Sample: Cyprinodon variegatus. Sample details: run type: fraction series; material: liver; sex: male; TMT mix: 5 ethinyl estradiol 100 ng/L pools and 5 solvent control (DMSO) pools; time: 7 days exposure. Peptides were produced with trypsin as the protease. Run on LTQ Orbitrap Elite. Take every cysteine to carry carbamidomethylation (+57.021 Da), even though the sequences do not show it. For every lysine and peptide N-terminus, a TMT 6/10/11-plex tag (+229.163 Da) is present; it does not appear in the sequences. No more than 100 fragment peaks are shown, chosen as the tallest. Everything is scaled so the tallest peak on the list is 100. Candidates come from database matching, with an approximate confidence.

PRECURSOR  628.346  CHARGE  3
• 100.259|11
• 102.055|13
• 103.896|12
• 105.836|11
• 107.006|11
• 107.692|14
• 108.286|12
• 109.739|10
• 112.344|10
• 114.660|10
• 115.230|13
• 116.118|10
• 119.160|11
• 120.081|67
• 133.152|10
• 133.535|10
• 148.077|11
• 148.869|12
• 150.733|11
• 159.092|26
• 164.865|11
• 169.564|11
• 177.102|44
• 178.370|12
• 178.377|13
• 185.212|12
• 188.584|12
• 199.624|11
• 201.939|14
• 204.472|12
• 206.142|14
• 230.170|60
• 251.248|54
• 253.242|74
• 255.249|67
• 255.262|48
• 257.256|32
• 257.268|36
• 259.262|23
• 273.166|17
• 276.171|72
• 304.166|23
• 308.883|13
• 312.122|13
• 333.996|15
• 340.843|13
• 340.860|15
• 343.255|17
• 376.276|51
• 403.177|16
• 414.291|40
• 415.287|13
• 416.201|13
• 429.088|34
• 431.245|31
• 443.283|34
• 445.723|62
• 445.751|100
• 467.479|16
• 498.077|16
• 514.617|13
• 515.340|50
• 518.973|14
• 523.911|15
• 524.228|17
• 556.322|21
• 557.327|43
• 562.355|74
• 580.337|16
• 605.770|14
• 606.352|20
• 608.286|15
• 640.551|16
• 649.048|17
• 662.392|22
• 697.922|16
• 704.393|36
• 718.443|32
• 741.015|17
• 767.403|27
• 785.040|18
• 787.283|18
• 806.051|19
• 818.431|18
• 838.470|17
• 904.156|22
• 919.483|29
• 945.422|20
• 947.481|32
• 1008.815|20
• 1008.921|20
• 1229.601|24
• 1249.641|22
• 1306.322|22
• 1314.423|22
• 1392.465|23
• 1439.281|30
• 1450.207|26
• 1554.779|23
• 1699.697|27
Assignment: GGVNFNEFAGVWK
Match probability: 0.99
Mods: only the fixed ones; Chemical formula: C83[13C]8H133N19[15N]2O22; Calculated mass: 1882.0143 Da; From protein: Programmed cell death protein 6 (A0A3Q2DPI4); Residues: 72-84; Protein's organism: Cyprinodon variegatus; Residues whose order the peaks leave open: G1-V3, F8-A9, G10-V11
Annotation:
  102.06 imm. E
  120.08 imm. F
  159.09 imm. W
  230.17 tag ion
  273.17 y2-NH3++
  376.28 y1
  415.29 a3
  443.28 b3
  557.33 b4
  562.36 y2
  704.39 b5
  718.44 y4
  818.43 b6
  919.48 a7
  947.48 b7